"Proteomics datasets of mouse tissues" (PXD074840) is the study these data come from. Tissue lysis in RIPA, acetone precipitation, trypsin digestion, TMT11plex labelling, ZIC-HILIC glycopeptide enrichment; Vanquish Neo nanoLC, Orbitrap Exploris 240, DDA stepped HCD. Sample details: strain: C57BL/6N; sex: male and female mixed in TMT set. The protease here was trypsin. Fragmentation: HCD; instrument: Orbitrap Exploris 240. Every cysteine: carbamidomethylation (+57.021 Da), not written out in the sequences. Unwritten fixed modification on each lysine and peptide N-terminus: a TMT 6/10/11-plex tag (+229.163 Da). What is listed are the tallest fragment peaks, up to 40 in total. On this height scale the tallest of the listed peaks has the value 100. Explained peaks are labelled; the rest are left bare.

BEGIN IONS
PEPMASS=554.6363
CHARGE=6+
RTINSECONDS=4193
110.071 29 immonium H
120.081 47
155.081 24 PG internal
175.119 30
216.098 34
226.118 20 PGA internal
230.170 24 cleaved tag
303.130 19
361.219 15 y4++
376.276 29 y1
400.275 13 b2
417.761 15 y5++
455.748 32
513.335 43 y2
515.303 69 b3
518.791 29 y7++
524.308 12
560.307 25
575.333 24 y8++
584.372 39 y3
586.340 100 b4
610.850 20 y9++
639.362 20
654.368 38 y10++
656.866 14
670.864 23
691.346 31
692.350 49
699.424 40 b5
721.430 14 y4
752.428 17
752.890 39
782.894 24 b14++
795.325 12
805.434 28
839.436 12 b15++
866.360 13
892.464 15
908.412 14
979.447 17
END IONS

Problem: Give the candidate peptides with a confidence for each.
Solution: VADALAN[+0.9840]AAGHLDDLPGALSALSDLHAHK (prob. 90%)

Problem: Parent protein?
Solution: Alpha globin 1 (Hba-a1, Q91VB8), residues 63 to 91; it is shared, with other genes numbering 5.

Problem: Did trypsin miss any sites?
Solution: It has none.

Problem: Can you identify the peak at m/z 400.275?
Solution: The ion at m/z 400.275 is b2, corresponding to the first 2 residues (VA), charge 1+.